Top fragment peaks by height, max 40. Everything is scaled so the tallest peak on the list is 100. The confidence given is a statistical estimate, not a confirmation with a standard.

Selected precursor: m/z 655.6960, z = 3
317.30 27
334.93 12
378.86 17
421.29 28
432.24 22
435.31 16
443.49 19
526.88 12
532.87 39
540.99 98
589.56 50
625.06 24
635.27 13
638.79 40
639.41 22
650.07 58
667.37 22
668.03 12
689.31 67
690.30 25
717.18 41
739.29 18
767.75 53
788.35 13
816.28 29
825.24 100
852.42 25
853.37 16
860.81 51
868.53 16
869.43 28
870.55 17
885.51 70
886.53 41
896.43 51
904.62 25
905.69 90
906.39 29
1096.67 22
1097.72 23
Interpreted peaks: 317.30 y3 or b1, 378.86 b5^2+, 432.24 b2, 435.31 b6^2+, 443.49 y9^2+, 540.99 b8^2+, 589.56 b9^2+, 638.79 b10^2+, 650.07 parent-H2O^3+, 667.37 b11^2+ or b4-H2O, 689.31 y7, 690.30 y7 M+1, 717.18 b12^2+, 767.75 y15^2+, 788.35 y8, 825.24 y16^2+ or b14^2+, 860.81 b15^2+, 868.53 y9-NH3, 869.43 b6, 870.55 b6 M+1, 885.51 y9, 886.53 y9 M+1, 896.43 b16^2+, 1096.67 y11
Proposed sequence: (tmt)-SDRPAIPNPVGVSEAAR - 0.99
PTMs: a TMT 6/10/11-plex tag on the N-terminus
Calculated mass: 1964.0642 Da
Error: +1.0 ppm
Matched intensity: 70%
Bonds covered: 9 of 16
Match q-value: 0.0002
Measured neutral mass: 1964.066 Da

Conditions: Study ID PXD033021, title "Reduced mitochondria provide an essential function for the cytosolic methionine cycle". Material from Paratrimastix pyriformis was analysed. The sample: material: cells; tmt channels: differential centrifugation subcellular fractions (LOPIT). The protein sample was treated with trypsin for digestion. How were the spectra acquired? On Orbitrap Fusion, using CID. MS2 resolution: low (0.5 m/z tolerance).